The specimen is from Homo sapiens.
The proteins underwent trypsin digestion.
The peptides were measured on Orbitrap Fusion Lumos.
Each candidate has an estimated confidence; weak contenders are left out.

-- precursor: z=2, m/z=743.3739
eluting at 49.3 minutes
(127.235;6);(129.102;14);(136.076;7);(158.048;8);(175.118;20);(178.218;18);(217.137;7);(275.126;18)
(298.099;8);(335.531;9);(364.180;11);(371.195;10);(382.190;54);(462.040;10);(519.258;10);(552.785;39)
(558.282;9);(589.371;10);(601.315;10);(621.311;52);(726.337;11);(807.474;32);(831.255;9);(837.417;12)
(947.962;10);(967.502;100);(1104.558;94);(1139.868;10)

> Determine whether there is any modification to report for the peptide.
Yes, the peptide carries carbamidomethylation on C5.

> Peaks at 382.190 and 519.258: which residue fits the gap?
A difference of 137.068 is observed; it matches histidine (H), residue mass 137.059.

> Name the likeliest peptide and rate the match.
{"MLHHC[Carbamidomethyl]FASLLTR": 0.99}

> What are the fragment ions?
175.118 y1
589.371 y5
807.474 y7
967.502 y8
1104.558 y9
552.785 y9^2
621.311 y10^2
382.190 b3
519.258 b4
364.180 b3-H2O
217.137 a2
275.126 internal-HH

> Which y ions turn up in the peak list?
y1, y5, y7, y8, y9 and y10.